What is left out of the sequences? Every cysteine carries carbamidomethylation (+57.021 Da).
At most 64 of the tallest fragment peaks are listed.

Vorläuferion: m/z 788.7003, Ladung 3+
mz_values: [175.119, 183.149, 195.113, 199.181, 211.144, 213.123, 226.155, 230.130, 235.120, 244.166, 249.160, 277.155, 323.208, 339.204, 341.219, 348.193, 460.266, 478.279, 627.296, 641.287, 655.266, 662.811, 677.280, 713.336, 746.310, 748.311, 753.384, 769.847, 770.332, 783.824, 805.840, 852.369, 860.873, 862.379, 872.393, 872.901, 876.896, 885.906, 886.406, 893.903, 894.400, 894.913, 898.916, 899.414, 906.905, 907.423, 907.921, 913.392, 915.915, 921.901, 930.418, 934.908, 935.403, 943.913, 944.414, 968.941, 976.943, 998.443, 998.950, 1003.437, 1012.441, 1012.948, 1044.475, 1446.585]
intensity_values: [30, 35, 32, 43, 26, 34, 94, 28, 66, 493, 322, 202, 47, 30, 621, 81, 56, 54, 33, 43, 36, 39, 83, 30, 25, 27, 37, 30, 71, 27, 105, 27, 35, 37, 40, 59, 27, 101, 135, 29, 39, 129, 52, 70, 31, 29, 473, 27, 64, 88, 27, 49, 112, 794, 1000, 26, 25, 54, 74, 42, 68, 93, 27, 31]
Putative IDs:
1. YIAWPLQGWQATFGGGDHPPK with a calcium ion in place of two protons (+37.947 Da) (unlocalised): toss-up
Peak labels:
244.166: y2+
341.219: y3+
478.279: y4+
915.915: y17++
1044.475: y19++
277.155: b2+
348.193: b3+
1012.441: b18++
226.155: y2-H2O+
323.208: y3-H2O+
460.266: y4-H2O+
906.905: y17-H2O++
1003.437: b18-H2O++
249.160: a2+
339.204: internal-PLQ
1012.948: b18++ M+1

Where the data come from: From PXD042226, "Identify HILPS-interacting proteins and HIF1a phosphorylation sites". Organism of origin: Homo sapiens. Sample conditions: material: in vitro kinase reaction (recombinant GST-HIF1a); treatment: kinase: PLK1 T210D (active). Proteins were subjected to digestion with trypsin. How were the spectra acquired? On Q Exactive, using HCD.